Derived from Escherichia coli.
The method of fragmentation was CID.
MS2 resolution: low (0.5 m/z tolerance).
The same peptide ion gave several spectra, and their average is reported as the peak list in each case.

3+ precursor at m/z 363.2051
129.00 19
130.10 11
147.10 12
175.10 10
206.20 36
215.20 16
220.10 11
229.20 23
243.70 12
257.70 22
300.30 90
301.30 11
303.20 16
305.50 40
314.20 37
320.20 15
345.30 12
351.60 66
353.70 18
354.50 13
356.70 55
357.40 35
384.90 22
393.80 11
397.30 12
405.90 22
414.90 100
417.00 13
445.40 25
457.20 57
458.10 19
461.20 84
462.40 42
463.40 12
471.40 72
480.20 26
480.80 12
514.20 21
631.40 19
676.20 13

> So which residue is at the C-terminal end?
Residue: lysine (K).

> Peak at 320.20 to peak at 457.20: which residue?
The gap equals 137.00 and corresponds to histidine (H), which has a residue mass of 137.06.

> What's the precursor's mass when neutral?
By the relation M = (m/z − 1.00728) × 3, M is 1086.593 Da.

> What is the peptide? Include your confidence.
YRHGISNLK
Confidence: very high, 99%

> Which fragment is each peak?
y1-H2O (129.00), y1 (147.10), b3 2+ (229.20), b4 2+ (257.70), b5 2+ (314.20), b2 (320.20), precursor-H2O 3+ (357.40), y7 2+ (384.90), b7-H2O 2+ (405.90), b7 2+ (414.90), b3 (457.20), b3 M+1 (458.10), y4 (461.20), b8 2+ (471.40), b4 (514.20), y6 (631.40)

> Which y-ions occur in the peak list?
y1, y4, y6 and y7.

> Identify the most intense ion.
m/z 414.90 = b7 2+; the first 7 residues (YRHGISN), charge 2+.

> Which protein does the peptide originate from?
Carbonic anhydrase 2 (can, P61517), residues 205 to 213.

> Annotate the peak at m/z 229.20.
The peak at m/z 229.20 is assigned to b3 2+, which represents the first 3 residues (YRH), charge 2+.